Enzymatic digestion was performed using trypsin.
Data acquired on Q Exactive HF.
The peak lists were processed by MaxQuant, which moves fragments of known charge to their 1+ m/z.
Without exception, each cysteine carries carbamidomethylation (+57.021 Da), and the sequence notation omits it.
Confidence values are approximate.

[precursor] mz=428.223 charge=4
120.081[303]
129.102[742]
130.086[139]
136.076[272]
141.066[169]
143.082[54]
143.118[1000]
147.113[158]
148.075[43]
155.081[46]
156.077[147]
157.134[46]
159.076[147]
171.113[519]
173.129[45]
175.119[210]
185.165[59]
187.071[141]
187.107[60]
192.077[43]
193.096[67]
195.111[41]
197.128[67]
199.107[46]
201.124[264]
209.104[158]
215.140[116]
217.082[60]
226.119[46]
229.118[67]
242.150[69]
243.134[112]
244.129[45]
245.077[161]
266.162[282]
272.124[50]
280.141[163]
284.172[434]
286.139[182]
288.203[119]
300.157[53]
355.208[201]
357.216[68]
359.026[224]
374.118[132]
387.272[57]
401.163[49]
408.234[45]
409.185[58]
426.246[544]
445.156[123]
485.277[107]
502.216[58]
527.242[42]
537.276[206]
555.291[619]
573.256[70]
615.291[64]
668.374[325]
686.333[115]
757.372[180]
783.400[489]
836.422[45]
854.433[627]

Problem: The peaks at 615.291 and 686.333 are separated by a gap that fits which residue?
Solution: The gap comes to 71.042. The residue that fits is alanine (A), residue mass 71.037.

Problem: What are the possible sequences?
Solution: LKDEEAAVADLEAAHK [99%]

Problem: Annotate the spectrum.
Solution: 129.10 is y1-H2O | 130.09 is y1-NH3 | 147.11 is y1 | 242.15 is int(AAV) | 266.16 is y2-H2O | 272.12 is int(EAA) | 280.14 is int(AAH) | 284.17 is y2 | 286.14 is int(VAD) | 300.16 is int(ADL) | 355.21 is y3 | 357.22 is b3 | 374.12 is int(DEE) | 408.23 is y4-H2O | 409.19 is int(EAAH) | 426.25 is y4 | 445.16 is int(DEEA) | 502.22 is int(KDEE) | 537.28 is y5-H2O | 555.29 is y5 | 615.29 is b5 | 668.37 is y6 | 686.33 is b6 | 757.37 is b7 | 783.40 is y7 | 836.42 is y8-H2O | 854.43 is y8

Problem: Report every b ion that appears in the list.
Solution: b3, b5, b6 and b7.